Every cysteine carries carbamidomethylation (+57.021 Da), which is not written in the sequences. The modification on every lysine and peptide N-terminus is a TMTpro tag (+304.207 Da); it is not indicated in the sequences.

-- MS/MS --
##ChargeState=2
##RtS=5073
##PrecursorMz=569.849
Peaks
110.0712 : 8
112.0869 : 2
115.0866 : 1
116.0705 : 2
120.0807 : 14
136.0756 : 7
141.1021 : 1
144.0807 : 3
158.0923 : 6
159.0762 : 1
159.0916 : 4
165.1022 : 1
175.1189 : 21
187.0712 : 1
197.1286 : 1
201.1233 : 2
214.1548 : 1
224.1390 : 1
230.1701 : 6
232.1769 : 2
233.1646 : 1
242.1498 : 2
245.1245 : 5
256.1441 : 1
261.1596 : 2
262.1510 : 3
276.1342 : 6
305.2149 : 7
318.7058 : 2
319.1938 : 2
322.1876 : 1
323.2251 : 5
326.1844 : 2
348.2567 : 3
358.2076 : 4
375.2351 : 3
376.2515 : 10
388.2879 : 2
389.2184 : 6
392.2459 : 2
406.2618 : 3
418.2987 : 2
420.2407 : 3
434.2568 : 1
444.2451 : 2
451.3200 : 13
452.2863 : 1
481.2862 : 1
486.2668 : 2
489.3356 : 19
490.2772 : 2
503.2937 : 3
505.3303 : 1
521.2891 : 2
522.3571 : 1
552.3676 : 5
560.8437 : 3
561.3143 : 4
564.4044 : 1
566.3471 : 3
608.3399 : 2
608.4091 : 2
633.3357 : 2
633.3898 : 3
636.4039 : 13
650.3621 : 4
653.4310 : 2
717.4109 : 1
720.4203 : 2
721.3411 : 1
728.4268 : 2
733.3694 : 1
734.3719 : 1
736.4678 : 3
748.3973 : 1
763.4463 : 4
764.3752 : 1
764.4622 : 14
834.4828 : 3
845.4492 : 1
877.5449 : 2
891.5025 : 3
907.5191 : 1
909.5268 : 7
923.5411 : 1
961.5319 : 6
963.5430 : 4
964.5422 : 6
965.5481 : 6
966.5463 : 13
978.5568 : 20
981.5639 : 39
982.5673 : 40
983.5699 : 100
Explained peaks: [(175.1189, "y1"), (262.1510, "y2"), (375.2351, "y3"), (503.2937, "y4"), (650.3621, "y5"), (763.4463, "y6"), (376.2515, "b1"), (489.3356, "b2"), (636.4039, "b3"), (764.4622, "b4"), (877.5449, "b5"), (158.0923, "y1-NH3"), (245.1245, "y2-NH3"), (358.2076, "y3-NH3"), (486.2668, "y4-NH3"), (633.3357, "y5-NH3"), (348.2567, "a1"), (608.4091, "a3"), (736.4678, "a4"), (560.8437, "parent-H2O²⁺"), (389.2184, "int LFQ"), (112.0869, "R-NH3 immonium"), (120.0807, "F immonium"), (305.2149, "whole tag")]
Peptide candidates:
* ALFQLSR - 99%
Mods: only the fixed ones; Elemental formula: C46[13C]7H88N12[15N]2O13; Theoretical neutral mass: 1137.6831 Da; Intensity explained: 28%; Protein: Protein unc-45 homolog A (Unc45a, Q99KD5); Location: 573-579; Taxon: Mus musculus; Precursor neutral mass: 1137.683 Da

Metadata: The origin of the sample is Mus musculus. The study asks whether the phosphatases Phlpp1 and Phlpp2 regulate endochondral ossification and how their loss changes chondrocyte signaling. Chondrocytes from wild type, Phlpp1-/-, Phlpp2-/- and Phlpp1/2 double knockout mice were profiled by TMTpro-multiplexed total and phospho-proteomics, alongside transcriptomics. The digestion used trypsin. Instrument of acquisition: Orbitrap Fusion Lumos.